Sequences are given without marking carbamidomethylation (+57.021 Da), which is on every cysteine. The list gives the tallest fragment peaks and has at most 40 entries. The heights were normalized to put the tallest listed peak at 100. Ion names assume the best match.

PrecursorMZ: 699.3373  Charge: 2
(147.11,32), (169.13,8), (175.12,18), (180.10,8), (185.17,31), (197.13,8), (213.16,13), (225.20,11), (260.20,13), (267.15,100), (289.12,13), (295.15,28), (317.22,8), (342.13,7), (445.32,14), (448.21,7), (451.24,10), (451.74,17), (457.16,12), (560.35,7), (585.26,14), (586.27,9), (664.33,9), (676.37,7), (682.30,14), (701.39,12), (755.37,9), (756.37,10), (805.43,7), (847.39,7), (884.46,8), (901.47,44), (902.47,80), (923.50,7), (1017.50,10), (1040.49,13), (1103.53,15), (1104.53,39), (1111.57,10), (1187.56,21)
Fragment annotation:
- 147.11: y1 +K
- 260.20: y2 +L
- 317.22: y3 +G
- 445.32: y4 +K
- 560.35: y5 +D
- 901.47: y8 +PED
- 451.24: y8^2+
- 1103.53: y10 +SD
- 295.15: b2 +FF
- 267.15: a2
- 342.13: int(DPE)
- 457.16: int(DPED)
- 585.26: int(PEDDK)
Candidate: FFSDPEDDKGLK
Estimated probability: 99%
Competing matches: none
Elemental formula: C63H92N14O22
Theoretical neutral mass: 1396.6511 Da
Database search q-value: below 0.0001
Source protein: Calreticulin (crt, Q7Z1E6)
Position in protein: 56-67
Neutral mass: 1396.660 Da

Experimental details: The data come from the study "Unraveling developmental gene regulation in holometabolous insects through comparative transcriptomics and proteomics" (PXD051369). This sample is of Bombyx mori origin. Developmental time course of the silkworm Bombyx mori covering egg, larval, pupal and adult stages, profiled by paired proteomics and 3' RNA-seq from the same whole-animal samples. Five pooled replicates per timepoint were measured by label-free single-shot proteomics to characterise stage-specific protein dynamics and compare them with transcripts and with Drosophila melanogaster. Recorded for this sample: material: whole animal; time: egg, freshly laid (white); stage: egg. Digestion protease: trypsin. Spectra were recorded on Orbitrap Exploris 480 using HCD fragmentation.